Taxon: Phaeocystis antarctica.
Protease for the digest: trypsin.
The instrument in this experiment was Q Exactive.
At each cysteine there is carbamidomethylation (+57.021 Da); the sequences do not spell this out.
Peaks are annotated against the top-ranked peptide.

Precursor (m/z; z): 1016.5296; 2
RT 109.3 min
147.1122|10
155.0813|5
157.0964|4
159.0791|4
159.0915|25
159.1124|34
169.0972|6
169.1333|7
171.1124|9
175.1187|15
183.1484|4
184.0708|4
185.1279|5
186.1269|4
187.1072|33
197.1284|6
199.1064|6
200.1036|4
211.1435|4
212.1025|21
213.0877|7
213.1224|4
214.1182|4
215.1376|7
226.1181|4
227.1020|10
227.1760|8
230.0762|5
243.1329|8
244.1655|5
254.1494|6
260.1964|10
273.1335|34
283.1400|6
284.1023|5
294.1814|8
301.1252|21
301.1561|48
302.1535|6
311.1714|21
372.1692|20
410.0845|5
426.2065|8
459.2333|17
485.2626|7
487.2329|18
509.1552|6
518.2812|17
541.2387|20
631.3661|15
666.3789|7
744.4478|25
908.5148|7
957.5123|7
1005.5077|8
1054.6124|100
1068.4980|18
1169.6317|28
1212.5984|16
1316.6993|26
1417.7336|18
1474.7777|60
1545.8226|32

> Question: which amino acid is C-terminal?
Lysine, symbol K.

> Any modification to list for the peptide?
No modification to report.

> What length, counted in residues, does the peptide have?
It contains 18 residues.

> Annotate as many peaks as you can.
y1 +K: 147.1122
y2 +L: 260.1964
y4 +EE: 518.2812
y5 +L: 631.3661
y6 +L: 744.4478
y9 +PNV: 1054.6124
y10 +D: 1169.6317
y11 +F: 1316.6993
y13 +GT: 1474.7777
y14 +A: 1545.8226
b2 +SV: 187.1072
b4 +NW: 487.2329
b2-H2O: 169.0972
b3-H2O: 283.1400
b5-NH3: 541.2387
a2: 159.1124
a4: 459.2333
PN internal: 212.1025
DP internal: 213.0877
VN internal: 214.1182
LE-CO internal: 215.1376
LL internal: 227.1760
LE internal: 243.1329
PNV internal: 311.1714
LLEE internal: 485.2626
PNVLLE internal: 666.3789
immonium W: 159.0915

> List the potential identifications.
SVNWAGTFDPNVLLEELK (highly likely)